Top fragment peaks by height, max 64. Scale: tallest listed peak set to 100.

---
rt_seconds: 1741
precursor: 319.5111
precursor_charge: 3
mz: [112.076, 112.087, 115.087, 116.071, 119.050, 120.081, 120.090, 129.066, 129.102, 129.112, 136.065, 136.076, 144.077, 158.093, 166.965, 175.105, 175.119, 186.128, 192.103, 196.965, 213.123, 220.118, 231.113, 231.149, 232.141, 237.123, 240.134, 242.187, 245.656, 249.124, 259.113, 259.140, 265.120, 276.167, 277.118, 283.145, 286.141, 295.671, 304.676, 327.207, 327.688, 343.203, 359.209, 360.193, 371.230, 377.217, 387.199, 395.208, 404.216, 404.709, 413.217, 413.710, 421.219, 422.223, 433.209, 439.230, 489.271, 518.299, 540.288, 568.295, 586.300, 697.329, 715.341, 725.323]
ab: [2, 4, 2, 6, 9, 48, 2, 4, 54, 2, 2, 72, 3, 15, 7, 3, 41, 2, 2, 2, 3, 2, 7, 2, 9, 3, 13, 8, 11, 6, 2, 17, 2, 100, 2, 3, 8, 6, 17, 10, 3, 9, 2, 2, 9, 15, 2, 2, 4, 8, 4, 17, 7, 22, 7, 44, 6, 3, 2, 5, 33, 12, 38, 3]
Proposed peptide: LKEFYTR (prob. 0.99)
PTMs: none
Elemental formula: C45H69N11O12
Monoisotopic mass: 955.5127 Da
Mass error: -1.3 ppm
Explained intensity: 66%
Source protein: Microtubule-associated tumor suppressor 1 (MTUS1, Q9ULD2)
Taxon: Homo sapiens
Precursor neutral mass: 955.511 Da
Identified fragments:
276.167	y(2)
136.076	imm(Y)
120.081	imm(F)
439.230	y(3)
175.119	y(1)
715.341	y(5)
586.300	y(4)
422.223	y(6)++
259.140	y(2)-NH3
413.710	y(6)-NH3++
158.093	y(1)-NH3
697.329	y(5)-H2O
371.230	b(3)
242.187	b(2)
421.219	y(3)-H2O
249.124	int(EF-CO)
413.217	y(6)-H2O++
112.087	imm(R-NH3)
237.123	int(YT-CO)
518.299	b(4)
129.112	imm(R)
220.118	y(3)++
265.120	int(YT)
277.118	int(EF)

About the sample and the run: Source organism: Homo sapiens. Digestion: trypsin. These are HCD spectra.